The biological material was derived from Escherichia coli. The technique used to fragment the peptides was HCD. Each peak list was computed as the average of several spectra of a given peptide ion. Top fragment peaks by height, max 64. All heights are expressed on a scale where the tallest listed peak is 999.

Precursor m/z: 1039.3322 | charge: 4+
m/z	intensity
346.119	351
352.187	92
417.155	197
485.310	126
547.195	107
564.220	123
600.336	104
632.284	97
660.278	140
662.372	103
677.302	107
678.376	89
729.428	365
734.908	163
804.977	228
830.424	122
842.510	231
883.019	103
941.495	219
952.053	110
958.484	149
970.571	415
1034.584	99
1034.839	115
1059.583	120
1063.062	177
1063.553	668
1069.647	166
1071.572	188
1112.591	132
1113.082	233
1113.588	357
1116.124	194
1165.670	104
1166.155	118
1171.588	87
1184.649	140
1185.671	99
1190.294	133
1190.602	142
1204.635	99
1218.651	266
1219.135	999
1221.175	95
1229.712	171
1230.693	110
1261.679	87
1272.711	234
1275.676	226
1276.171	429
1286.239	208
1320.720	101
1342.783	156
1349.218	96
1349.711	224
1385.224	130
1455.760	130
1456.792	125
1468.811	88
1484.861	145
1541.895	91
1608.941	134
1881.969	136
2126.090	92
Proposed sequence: VGSKIDTEGALLGN[Deamidated]IILQ[Deamidated]VLESHGVPTVNKVQLGTTPVVR (high, 90%)
PTMs: deamidation on N14 and deamidation on Q18
Chemical formula: C184H313N49O59
Monoisotopic mass: 4153.2998 Da
Matched intensity: 29%
Cleavages seen: 15 of 39
Protein: Glycine betaine-binding protein YehZ (yehZ, P33362)
Organism: Escherichia coli
Residues the ladder does not order: V1-I5, T7-E8, G9-A10, G13-Q18, E21-H23, G24-V25, P26-K30, G34-R40
Peaks accounted for: 970.571 is y9, 729.428 is y7, 842.510 is y8, 804.977 is y15++, 1116.124 is y21++, 1071.572 is b11, 1069.647 is y10, 958.484 is b10, 1184.649 is b12, 1608.941 is y15, 485.310 is b5, 830.424 is b8, 1059.583 is y20++, 1166.155 is y22++ M+1, 1034.839 is prec-H2O++++, 600.336 is b6, 1165.670 is y22++, 883.019 is y17++, 1185.671 is y34+++, 1221.175 is y23-H2O++